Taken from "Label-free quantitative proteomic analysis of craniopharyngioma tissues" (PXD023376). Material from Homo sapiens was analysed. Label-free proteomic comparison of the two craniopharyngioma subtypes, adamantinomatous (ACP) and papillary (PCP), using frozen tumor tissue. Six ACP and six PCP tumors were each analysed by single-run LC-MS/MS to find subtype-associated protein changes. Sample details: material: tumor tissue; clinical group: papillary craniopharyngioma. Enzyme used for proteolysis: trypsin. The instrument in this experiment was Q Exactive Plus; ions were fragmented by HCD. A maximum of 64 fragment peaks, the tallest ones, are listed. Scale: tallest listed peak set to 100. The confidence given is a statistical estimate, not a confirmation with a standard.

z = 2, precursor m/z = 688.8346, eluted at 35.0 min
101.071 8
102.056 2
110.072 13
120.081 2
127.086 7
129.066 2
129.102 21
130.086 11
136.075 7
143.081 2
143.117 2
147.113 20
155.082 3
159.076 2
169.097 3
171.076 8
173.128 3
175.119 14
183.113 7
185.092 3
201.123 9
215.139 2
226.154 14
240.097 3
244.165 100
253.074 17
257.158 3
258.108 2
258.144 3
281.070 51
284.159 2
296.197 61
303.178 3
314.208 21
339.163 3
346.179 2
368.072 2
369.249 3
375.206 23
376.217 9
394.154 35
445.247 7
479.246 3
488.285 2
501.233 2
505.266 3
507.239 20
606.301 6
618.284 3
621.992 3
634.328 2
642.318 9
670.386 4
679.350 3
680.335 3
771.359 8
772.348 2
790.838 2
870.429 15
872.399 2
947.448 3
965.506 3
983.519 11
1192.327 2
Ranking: {"C(pyrocam)HLLVEHETQK": "favoured"}
Measured neutral mass: 1375.655 Da
Interpreted peaks: 281.070 b2; 394.154 b3; 129.102 y1-H2O; 507.239 b4; 147.113 y1; 253.074 a2; 870.429 y7; 110.072 immonium H; 983.519 y8; 130.086 y1-NH3; 642.318 y5; 376.217 y3; 771.359 y6; 101.071 immonium Q; 606.301 b5; 479.246 a4; 258.144 y2-NH3; 680.335 parent-NH3++; 965.506 y8-H2O; 257.158 y2-H2O; 505.266 y4; 102.056 immonium E; 872.399 b7; 501.233 b8++